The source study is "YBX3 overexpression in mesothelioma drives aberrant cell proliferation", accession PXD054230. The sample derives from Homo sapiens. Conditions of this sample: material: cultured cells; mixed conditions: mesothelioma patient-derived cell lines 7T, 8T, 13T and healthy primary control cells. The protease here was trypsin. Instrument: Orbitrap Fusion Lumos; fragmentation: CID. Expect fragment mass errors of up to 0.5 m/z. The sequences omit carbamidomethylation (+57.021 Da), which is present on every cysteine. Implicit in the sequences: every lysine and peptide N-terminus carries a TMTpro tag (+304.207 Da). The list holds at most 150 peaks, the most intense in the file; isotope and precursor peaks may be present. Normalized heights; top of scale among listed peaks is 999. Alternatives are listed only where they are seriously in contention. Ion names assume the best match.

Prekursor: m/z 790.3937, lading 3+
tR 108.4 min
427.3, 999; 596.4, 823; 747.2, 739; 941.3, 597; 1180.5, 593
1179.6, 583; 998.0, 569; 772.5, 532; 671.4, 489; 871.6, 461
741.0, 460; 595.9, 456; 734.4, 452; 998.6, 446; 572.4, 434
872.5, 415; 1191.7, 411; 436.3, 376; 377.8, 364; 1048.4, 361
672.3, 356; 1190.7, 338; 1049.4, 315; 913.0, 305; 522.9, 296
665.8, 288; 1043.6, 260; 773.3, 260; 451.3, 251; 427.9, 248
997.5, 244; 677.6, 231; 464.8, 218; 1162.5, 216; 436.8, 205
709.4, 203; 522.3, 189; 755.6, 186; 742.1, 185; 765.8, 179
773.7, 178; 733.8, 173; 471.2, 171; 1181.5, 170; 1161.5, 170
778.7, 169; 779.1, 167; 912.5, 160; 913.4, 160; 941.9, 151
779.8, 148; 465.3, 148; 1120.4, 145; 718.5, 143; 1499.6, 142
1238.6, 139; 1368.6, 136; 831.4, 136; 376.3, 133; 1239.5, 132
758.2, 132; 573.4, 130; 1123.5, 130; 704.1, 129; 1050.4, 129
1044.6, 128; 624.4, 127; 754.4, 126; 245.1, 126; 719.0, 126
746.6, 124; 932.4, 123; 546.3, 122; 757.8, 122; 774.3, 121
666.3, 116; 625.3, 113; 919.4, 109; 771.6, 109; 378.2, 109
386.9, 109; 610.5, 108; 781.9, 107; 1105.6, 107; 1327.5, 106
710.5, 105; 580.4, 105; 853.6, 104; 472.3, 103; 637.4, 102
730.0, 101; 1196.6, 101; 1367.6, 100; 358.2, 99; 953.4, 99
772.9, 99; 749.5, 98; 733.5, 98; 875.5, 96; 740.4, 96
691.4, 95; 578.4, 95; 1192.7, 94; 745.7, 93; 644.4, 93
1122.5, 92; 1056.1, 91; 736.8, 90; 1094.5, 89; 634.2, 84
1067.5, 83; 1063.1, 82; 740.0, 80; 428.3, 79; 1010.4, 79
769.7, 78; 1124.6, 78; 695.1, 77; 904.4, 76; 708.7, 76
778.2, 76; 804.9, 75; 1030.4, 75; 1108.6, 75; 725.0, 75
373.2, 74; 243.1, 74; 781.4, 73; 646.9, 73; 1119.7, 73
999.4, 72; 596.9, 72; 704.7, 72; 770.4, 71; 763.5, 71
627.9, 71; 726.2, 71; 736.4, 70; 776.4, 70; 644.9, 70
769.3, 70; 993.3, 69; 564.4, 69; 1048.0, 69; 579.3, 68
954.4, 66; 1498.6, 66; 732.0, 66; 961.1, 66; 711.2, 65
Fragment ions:
- 941.3: b15++
- 1179.6: y10
- 998.0: b16++
- 772.5: b5
- 671.4: b4
- 871.6: b6
- 595.9: b9++
- 572.4: b3
- 1190.7: b9
- 1043.6: b8
- 709.4: y6
- 471.2: y4-H2O
- 912.5: b14++
- 376.3: y3
- 573.4: b3 13C
- 1044.6: b8 13C
- 546.3: y5
- 710.5: y6 13C
- 853.6: b6-H2O
- 358.2: y3-H2O
- 953.4: y8
- 691.4: y6-H2O
- 644.4: b10++
- 243.1: y2-H2O
- 1119.7: b18++
- 954.4: y8 13C
- 1498.6: y13
ID: PAVVTVGDFPEEDYGLDEI 90%
Elemental formula: C101[13C]7H162N20[15N]2O37
Monoisotopic mass: 2368.1647 Da
Precursor mass error: -2.3 ppm
Intensity explained: 25%
Neutral mass: 2368.159 Da
Residues whose order the peaks leave open: P1-V3, G7-D8, E12-D13, D17-E18